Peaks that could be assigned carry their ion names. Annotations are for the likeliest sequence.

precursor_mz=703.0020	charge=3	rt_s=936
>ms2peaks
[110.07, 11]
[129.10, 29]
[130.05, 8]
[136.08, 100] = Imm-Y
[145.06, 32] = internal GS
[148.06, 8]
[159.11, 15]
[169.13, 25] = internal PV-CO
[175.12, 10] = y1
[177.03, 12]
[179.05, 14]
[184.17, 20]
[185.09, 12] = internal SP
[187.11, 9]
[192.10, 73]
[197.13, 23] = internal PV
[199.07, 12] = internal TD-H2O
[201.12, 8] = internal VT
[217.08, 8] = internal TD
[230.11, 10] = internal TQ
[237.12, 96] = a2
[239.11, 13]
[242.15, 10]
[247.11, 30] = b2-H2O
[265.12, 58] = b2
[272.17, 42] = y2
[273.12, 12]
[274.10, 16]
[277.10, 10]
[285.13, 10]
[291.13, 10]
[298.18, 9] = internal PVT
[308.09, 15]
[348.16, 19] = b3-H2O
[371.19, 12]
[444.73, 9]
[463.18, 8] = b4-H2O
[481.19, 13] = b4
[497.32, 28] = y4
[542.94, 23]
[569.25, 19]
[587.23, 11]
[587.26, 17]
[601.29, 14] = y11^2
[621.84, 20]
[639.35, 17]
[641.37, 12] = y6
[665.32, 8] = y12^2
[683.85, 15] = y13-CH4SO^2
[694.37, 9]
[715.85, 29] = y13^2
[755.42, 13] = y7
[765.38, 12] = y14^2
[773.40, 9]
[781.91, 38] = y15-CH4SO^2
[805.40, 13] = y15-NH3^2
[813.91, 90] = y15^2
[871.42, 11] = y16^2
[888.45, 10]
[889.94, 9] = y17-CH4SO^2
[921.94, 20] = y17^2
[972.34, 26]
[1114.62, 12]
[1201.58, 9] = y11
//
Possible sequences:
* YTTDPVTQGNQM(ox)NGSPKPR, 0.99
Theoretical neutral mass: 2105.9800 Da; Mass error: +2.0 ppm; Bond coverage: 12 of 18; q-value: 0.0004; Protein's organism: Mus musculus

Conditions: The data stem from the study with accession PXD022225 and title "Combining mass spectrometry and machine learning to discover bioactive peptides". Source organism: Mus musculus. The samples were not digested with a protease. Fragmentation type: HCD.